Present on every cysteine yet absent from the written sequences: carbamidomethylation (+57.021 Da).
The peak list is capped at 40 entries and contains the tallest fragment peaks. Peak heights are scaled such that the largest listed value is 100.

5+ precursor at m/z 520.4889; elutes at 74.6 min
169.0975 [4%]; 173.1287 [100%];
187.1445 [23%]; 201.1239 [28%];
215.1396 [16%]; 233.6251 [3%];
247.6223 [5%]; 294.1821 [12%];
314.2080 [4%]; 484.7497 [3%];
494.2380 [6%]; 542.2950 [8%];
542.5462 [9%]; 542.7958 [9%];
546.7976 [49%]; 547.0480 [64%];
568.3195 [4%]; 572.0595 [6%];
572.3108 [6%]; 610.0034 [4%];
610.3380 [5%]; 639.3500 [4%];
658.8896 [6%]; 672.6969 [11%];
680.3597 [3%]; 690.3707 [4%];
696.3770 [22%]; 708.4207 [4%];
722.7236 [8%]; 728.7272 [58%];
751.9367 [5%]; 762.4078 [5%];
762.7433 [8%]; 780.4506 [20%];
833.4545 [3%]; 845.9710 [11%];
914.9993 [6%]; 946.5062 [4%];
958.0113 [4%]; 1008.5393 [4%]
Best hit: TVLTPATSHMGSVTIRIPANKEFK (confidence 0.99)
Elemental formula: C115H192N32O34S; Monoisotopic mass: 2597.3999 Da; Error: +3.1 ppm; Explained intensity: 65%; Cleavages seen: 14 of 23; Order not shown by the fragments: T1-V2, T14-I17, P18-E22, F23-K24
Assignments:
PA internal: 169.0975
a2: 173.1287
LT-CO internal: 187.1445
b2: 201.1239
LT internal: 215.1396
y2: 294.1821
b3: 314.2080
PATSH internal: 494.2380
y16+++: 610.0034
y16+++ isotope: 610.3380
y11++: 658.8896
y18+++: 672.6969
y19+++: 696.3770
y12++: 708.4207
y20+++: 728.7272
y13++: 751.9367
y21+++: 762.4078
y21+++ isotope: 762.7433
y14++: 780.4506
y7: 833.4545
y15++: 845.9710
y17++: 958.0113
y18++: 1008.5393

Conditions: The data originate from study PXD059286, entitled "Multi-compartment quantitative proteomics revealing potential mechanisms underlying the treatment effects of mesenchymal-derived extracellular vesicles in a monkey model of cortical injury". The sample was sourced from Macaca mulatta. Sample conditions: material: depleted plasma; health: cortical injury of primary motor cortex; time: 14 days after injury (before second infusion). Protease: trypsin. Note that the data were acquired on Orbitrap Fusion Lumos with HCD fragmentation.